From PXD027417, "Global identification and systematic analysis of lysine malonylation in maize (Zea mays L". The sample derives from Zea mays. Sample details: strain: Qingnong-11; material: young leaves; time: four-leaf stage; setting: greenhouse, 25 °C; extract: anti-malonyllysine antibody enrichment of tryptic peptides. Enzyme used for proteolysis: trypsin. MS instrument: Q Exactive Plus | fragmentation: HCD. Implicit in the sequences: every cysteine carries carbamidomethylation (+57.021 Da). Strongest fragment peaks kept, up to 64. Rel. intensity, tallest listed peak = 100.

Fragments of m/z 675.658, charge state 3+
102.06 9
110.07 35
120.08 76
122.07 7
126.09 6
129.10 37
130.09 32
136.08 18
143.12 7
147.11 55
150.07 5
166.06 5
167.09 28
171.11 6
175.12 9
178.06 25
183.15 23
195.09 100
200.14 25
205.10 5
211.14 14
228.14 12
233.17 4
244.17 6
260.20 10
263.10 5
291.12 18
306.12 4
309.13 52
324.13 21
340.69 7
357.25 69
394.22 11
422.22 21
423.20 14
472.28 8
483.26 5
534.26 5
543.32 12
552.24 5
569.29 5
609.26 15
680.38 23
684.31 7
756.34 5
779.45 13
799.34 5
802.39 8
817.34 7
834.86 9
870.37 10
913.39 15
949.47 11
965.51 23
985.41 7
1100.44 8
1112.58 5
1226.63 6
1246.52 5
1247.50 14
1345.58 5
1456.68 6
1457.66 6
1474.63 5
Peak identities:
147.11  y_1
260.20  y_2
357.25  y_3
472.28  y_4
543.32  y_5
680.38  y_6
340.69  y_6++
779.45  y_7
965.51  y_9
483.26  y_9++
1112.58  y_10
1226.63  y_12
1456.68  y_14
195.09  b_2
309.13  b_3
422.22  b_4
569.29  b_5
684.31  b_6
799.34  b_7
913.39  b_9
1246.52  b_12
1345.58  b_13
834.86  b_16++
129.10  y_1-H2O
130.09  y_1-NH3
291.12  b_3-H2O
167.09  a_2
394.22  a_4
183.15  internal PI-CO
200.14  internal NI-CO
205.10  internal GF
211.14  internal PI
228.14  internal NI
263.10  internal FD
324.13  internal HAD
423.20  internal GEVH
102.06  Imm-E
110.07  Imm-H
120.08  Imm-F
Peptide matches:
1. GHNIFDDGGFGEVHADPIK, 0.99
PTMs: none | Formula: C90H129N25O29 | Share of listed intensity explained: 80% | Bond coverage: 15 of 18 | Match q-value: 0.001 | Neutral mass: 2023.952 Da